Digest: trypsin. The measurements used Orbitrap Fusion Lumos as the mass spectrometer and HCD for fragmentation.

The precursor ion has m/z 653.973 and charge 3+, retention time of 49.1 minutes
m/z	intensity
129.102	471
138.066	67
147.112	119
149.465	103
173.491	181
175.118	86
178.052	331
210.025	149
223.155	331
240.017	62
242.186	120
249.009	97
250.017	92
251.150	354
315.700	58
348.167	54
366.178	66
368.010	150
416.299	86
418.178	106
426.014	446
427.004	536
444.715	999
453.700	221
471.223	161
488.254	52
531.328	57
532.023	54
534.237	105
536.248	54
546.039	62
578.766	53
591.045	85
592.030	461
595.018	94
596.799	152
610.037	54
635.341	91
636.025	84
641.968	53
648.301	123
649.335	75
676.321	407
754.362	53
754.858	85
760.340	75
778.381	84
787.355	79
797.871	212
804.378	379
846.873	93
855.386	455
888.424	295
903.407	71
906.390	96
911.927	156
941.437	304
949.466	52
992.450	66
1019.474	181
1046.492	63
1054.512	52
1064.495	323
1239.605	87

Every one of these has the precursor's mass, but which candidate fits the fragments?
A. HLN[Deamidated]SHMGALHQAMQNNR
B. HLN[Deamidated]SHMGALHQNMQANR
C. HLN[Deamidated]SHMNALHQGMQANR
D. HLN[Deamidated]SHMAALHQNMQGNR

The answer is C, HLN[Deamidated]SHMNALHQGMQANR. Count the b and y ions that match: 8 for A, 9 for B, 19 for C and 8 for D.

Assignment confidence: 0.99
Annotated peaks: 175.118 (y1); 223.155 (a2); 251.150 (b2); 348.167 (b3-H2O); 366.178 (b3); 418.178 (b7++); 453.700 (b8++); 471.223 (y8++); 488.254 (y4); 578.766 (b10++); 648.301 (parent-NH3+++); 676.321 (y6); 754.362 (y13++); 754.858 (y13++ isotope); 787.355 (y7-NH3); 797.871 (y14++); 804.378 (y7); 846.873 (y15-NH3++); 855.386 (y15++); 903.407 (y16-NH3++); 906.390 (b8); 911.927 (y16++); 941.437 (y8); 1019.474 (b9); 1054.512 (y9); 1239.605 (y11)